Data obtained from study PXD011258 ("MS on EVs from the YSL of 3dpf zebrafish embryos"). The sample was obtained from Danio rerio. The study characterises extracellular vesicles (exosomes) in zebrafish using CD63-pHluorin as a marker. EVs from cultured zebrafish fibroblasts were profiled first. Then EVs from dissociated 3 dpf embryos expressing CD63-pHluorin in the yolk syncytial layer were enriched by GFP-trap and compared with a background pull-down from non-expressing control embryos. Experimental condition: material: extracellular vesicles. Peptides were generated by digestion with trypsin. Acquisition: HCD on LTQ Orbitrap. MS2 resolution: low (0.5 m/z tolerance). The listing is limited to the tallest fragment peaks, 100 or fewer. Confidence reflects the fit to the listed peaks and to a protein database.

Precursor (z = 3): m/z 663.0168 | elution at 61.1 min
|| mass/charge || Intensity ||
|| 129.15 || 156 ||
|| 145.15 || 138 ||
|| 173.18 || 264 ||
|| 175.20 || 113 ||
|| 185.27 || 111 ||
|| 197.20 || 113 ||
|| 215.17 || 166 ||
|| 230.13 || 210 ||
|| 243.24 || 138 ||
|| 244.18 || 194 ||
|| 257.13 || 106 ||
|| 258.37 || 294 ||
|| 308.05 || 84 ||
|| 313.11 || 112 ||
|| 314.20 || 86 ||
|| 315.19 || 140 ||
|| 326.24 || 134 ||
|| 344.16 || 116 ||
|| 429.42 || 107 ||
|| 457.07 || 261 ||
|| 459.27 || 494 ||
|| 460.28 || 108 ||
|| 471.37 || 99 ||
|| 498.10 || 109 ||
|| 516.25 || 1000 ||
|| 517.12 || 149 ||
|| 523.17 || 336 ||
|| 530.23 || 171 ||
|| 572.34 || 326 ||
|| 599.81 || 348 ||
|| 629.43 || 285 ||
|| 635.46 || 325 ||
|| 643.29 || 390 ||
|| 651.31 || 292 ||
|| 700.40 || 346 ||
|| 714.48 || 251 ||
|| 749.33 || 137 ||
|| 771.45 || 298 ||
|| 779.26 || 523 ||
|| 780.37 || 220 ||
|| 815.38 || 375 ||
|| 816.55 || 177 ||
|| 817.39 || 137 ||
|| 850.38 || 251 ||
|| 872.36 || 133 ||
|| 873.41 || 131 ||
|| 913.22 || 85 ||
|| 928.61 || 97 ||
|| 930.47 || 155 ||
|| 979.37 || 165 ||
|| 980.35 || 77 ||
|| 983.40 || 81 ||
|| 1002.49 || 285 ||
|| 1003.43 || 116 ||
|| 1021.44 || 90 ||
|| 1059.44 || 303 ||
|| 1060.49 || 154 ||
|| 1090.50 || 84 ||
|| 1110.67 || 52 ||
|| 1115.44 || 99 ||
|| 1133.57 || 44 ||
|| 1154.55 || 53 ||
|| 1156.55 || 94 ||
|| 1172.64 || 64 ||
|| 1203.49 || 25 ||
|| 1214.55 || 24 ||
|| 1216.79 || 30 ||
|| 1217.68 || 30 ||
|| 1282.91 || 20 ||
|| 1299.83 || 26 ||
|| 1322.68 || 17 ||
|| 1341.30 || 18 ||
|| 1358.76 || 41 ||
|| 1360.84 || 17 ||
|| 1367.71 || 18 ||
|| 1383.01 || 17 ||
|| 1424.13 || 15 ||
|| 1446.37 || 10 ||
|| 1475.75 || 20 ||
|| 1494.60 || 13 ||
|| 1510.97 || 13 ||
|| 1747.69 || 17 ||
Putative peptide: (cam)-ATNSEKEIELTAALPSQK - 30%; or ATNSEK(cam)EIELTAALPSQK - 10%
These differ only in where the modification sits.
Observed mass: 1986.029 Da
Explained peaks (top candidate): 779.26 y14++ | 459.27 y4 | 643.29 y6 | 815.38 y8 | 572.34 y5 | 1059.44 b9 | 714.48 y7 or y13++ | 230.13 b2 | 816.55 y8 13C | 530.23 b9++ | 129.15 b1 or y1-H2O | 930.47 b8 | 1060.49 b9 13C | 326.24 b3-H2O | 344.16 b3 | 460.28 y4 13C | 257.13 y2-H2O | 928.61 y9 | 1172.64 b10 | 1154.55 b10-H2O | 1299.83 y12